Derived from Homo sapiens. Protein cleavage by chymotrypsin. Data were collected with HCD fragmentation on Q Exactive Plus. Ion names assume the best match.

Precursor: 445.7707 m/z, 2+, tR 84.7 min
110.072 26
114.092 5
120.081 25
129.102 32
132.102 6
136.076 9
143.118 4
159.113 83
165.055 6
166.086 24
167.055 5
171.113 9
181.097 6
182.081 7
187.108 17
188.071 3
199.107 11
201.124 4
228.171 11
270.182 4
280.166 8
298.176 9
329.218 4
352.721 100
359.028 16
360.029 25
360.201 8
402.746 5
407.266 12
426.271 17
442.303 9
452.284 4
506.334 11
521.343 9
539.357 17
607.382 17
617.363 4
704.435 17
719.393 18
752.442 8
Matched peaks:
166.086: y1+
407.266: y3+
506.334: y4+
607.382: y5+
704.435: y6+
352.721: y6++
187.108: b2+
298.176: b6-NH3++
159.113: a2+
171.113: int(PT-CO)
181.097: int(PT-H2O)
199.107: int(PT)
201.124: int(TV)
228.171: int(VK)
329.218: int(TVK)
426.271: int(PTVK)
442.303: int(TVKL)
539.357: int(PTVKL)
120.081: F immonium
Assignment: SVPTVKLF [probable]; else LSKIPSVF [unlikely]
Another sequence also explains some of the peaks.
Calculated monoisotopic mass: 889.5273 Da
Explained intensity: 65%
Backbone bonds with an ion: 5 of 7
Order taken from the database: S1-V2, K6-L7